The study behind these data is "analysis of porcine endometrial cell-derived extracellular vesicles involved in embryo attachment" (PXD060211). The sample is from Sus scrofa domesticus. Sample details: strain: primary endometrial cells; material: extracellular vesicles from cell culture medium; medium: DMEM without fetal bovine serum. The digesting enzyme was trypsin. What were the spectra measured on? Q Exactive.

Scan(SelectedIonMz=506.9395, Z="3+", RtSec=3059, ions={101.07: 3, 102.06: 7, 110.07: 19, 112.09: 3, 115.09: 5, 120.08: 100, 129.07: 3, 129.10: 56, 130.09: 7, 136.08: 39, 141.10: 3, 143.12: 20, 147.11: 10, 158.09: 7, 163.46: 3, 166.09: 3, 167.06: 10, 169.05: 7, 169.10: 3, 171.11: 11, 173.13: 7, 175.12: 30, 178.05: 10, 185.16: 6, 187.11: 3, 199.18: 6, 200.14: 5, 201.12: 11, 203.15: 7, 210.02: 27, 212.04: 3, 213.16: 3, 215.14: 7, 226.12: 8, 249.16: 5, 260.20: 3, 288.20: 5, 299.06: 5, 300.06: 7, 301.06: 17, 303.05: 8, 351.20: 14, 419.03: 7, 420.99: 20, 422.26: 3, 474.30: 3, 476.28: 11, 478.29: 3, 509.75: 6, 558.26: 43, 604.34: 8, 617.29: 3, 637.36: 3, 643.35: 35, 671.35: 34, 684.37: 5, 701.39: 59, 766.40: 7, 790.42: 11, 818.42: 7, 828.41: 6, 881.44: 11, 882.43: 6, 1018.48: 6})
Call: RDTANLFPQTSLR (99%)
Modifications: none; Calculated mass: 1517.7950 Da; Mass error: +1.1 ppm; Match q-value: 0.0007; Measured neutral mass: 1517.797 Da; Residues whose order the peaks leave open: R1-N5, T10-S11
Peaks accounted for:
m/z 101.07: imm Q
m/z 112.09: imm R-NH3
m/z 120.08: imm F
m/z 158.09: y1-NH3
m/z 175.12: y1
m/z 288.20: y2
m/z 351.20: y6^2
m/z 476.28: y4
m/z 558.26: b5
m/z 604.34: y5
m/z 643.35: a6
m/z 671.35: b6
m/z 684.37: y6-NH3
m/z 701.39: y6
m/z 790.42: a7
m/z 818.42: b7